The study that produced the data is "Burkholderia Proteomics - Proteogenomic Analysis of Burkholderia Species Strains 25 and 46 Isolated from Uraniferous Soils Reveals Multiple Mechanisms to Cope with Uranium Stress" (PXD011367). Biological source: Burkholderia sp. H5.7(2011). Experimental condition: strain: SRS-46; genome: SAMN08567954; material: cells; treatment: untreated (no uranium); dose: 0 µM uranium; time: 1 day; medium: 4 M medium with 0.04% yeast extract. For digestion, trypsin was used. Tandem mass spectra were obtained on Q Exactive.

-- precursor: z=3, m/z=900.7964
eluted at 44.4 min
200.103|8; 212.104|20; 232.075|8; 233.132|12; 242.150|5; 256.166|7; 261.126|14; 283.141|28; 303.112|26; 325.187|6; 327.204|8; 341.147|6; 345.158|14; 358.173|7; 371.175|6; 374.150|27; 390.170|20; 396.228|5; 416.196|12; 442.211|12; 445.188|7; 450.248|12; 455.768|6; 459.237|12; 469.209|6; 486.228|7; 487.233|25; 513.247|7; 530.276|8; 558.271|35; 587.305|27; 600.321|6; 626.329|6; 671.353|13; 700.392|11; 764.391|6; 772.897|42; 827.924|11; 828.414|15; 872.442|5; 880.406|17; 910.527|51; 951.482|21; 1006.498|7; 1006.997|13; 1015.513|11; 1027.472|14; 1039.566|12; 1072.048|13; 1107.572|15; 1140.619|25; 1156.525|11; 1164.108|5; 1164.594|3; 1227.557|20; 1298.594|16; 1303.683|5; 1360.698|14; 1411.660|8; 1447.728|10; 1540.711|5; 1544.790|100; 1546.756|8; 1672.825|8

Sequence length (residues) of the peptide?
25 residues.

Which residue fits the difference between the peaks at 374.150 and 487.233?
The difference is 113.083, which corresponds to leucine or isoleucine (L/I), residue mass 113.084.

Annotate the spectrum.
ion	m/z
int. AQ	200.103
int. AC(+57.02)	232.075
int. LQ	242.150
int. ALA	256.166
b3	303.112
int. C(+57.02)AL	345.158
int. QGTA	358.173
b4	374.150
int. AC(+57.02)AL	416.196
y3	450.248
y7^2	455.768
a5	459.237
b5	487.233
a6	530.276
b6	558.271
y4	587.305
b7	671.353
y5	700.392
y13-NH3^2	764.391
y13^2	772.897
y14-H2O^2	827.924
y14-NH3^2	828.414
y15^2	872.442
y7	910.527
y17^2	951.482
y18-H2O^2	1006.498
y18-NH3^2	1006.997
y18^2	1015.513
y8	1039.566
y19^2	1072.048
y20^2	1107.572
y9	1140.619
y21^2	1164.108
y10	1303.683
y11	1360.698
y12	1447.728
y13	1544.790
y14	1672.825

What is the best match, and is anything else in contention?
{"AAC(+57.02)ALALQGTAQPSGYTEPLLHQFR": "almost certain"}

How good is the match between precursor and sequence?
Theory gives m/z 900.7903; the error is then +6.8 ppm.

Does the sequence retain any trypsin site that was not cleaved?
No, none.

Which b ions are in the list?
b3, b4, b5, b6 and b7.